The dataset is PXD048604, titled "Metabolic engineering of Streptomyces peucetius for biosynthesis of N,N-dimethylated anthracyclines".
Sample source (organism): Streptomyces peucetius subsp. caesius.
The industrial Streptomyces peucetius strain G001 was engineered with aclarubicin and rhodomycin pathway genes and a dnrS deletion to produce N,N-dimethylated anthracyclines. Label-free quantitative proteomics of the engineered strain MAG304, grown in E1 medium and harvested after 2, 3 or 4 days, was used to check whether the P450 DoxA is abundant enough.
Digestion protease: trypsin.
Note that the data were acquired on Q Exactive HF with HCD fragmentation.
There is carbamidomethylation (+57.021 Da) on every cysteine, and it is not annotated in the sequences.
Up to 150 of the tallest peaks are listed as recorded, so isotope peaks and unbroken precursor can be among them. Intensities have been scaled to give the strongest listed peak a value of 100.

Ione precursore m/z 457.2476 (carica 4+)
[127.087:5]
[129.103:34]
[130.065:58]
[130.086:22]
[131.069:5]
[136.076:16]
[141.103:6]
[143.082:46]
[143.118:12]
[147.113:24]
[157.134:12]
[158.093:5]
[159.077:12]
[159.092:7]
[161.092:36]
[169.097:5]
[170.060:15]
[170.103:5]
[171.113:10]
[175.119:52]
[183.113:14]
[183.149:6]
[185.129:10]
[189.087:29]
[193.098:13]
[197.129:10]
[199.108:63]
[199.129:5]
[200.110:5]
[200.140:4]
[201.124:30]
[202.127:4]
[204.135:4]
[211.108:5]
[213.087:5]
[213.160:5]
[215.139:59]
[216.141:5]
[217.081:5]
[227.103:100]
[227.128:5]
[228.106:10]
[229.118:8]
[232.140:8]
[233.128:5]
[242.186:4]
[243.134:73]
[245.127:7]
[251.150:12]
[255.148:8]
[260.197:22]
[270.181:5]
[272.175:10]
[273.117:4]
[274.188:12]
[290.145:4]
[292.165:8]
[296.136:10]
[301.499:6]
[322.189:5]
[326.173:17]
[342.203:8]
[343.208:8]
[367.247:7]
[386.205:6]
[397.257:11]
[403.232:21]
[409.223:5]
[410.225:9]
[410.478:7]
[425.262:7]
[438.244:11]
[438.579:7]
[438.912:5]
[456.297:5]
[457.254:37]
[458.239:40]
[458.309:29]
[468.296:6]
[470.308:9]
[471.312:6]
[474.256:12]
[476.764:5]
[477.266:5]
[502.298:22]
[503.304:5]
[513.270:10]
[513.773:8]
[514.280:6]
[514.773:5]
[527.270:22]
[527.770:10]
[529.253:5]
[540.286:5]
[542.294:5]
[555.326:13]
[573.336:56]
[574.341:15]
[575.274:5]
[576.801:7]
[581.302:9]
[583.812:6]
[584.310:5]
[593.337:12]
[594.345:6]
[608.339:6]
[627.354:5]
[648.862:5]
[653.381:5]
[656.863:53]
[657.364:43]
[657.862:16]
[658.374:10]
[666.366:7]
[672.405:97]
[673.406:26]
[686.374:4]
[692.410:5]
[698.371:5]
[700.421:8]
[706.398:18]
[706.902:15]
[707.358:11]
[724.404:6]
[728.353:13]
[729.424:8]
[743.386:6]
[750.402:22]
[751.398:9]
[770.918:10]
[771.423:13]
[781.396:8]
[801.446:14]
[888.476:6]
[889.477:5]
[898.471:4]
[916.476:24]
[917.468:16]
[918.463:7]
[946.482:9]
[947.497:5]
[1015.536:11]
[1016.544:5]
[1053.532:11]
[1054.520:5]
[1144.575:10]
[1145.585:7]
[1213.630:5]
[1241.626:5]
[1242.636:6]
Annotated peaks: y1+ at 147.113, y2+ at 260.197, y3+ at 397.257, y3++ at 199.129, y4+ at 468.296, y5+ at 555.326, y8+ at 946.482, y10++ at 608.339, y11++ at 656.863, y11+++ at 438.244, y12++ at 706.398, y13++ at 770.918, y14++++ at 410.225, b2+ at 189.087, y1-H2O+ at 129.103, y1-NH3+ at 130.086, y2-H2O+ at 242.186, a2+ at 161.092, imm. Y at 136.076, y14++++ M+1 at 410.478, y11+++ M+1 at 438.579, y11+++ M+2 at 438.912, y11++ M+1 at 657.364, y11++ M+2 at 657.862, y12++ M+1 at 706.902, y13++ M+1 at 771.423
Peptide matches: {"STPEVPLRPYMSAHLK": "99%"}
PTMs: none | Chemical formula: C82H132N22O23S | Calculated mass: 1824.9556 Da | Cleavages seen: 11 of 15 | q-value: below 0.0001
Likely co-fragmented peptide: LEVAVLDR (2+, m/z 457.77): y1+ at 175.119, b2+ at 243.134, y2+ at 290.145, b3+ at 342.203, y3+ at 403.232, y4+ at 502.298, y5+ at 573.336, y6+ at 672.405, y7+ at 801.446